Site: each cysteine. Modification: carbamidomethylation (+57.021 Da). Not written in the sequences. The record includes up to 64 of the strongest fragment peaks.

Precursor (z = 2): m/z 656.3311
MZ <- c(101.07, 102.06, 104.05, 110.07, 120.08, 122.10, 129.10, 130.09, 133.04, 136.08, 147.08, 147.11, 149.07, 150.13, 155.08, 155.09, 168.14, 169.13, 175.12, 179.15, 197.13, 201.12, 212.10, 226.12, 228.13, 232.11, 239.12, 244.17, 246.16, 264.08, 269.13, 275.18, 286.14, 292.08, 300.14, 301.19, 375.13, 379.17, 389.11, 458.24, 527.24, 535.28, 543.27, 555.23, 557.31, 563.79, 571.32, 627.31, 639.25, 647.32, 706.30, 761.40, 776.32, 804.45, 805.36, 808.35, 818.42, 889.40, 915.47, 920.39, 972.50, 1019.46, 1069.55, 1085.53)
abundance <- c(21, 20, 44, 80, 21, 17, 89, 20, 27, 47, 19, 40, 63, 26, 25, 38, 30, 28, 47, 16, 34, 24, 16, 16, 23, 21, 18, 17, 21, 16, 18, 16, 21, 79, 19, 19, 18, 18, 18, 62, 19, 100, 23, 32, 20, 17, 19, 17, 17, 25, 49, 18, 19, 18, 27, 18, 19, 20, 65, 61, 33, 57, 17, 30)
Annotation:
| m/z | ion |
|---|---|
| 147.11 | y1 |
| 244.17 | y2 |
| 301.19 | y3 |
| 557.31 | y6 |
| 761.40 | y8 |
| 818.42 | y9 |
| 915.47 | y10 |
| 458.24 | y10++ |
| 972.50 | y11 |
| 1069.55 | y12 |
| 535.28 | y12++ |
| 563.79 | y13++ |
| 129.10 | y1-H2O |
| 130.09 | y1-NH3 |
| 379.17 | b6-H2O |
| 101.07 | a2 |
| 647.32 | parent-H2O++ |
| 212.10 | internal GGP |
| 269.13 | internal GGPG |
| 120.08 | F immonium |
Candidate sequences:
1. GAGGPGPGGFGAQGPK [firm, 99%]
Elemental formula: C57H86N18O18; Calculated mass: 1310.6367 Da; Matched intensity: 34%; Bond coverage: 10 of 15; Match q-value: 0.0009; From protein: Heat shock 70 kDa protein 1A (HSPA1A, P0DMV8); Organism: Homo sapiens; Precursor neutral mass: 1310.648 Da; Residues the ladder does not order: G1-G3, G9-F10, G11-Q13

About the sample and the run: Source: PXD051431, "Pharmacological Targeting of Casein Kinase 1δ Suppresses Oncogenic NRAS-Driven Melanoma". Biological source: Homo sapiens. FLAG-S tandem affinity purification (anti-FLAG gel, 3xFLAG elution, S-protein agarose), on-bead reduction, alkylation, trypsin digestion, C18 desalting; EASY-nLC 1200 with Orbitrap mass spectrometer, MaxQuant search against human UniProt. Sample conditions: strain: SK-MEL-103; material: cells; treatment: bait: FLAG-S-NRAS Q61R; extract: tandem affinity purification (anti-FLAG then S-protein). The enzyme used for digestion was trypsin. The spectra come from Q Exactive, and fragmentation was by HCD.